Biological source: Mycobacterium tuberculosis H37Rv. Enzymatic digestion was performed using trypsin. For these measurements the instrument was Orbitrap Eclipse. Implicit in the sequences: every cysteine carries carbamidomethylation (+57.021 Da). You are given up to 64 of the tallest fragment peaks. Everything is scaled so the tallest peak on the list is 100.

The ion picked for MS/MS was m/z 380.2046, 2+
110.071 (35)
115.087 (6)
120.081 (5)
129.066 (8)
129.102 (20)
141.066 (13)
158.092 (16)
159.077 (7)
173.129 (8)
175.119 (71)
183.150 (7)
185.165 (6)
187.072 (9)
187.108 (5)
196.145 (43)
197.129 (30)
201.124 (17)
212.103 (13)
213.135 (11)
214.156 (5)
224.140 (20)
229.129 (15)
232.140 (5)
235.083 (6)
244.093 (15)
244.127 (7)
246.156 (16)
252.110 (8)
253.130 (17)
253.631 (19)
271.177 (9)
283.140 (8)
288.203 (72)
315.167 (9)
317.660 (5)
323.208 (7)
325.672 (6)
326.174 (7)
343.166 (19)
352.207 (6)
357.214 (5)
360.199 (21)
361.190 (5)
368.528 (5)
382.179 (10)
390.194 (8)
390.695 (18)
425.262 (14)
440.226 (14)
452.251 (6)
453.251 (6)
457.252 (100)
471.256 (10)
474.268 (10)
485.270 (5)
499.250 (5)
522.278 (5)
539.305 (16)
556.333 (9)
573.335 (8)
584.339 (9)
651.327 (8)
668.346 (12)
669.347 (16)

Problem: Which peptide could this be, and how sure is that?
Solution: ADVADLR [good, 95%]

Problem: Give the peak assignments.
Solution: 158.09: y1-NH3 | 159.08: a2 | 175.12: y1 | 187.07: b2 | 271.18: y2-NH3 | 288.20: y2 | 474.27: y4 | 573.34: y5
Looks chimeric with: LKDAGVVPNAR, 3+, precursor 380.56. Ions: 246.16: y2 | 357.21: b3 | 360.20: y3 | 457.25: y4 | 485.27: b5 | 584.34: b6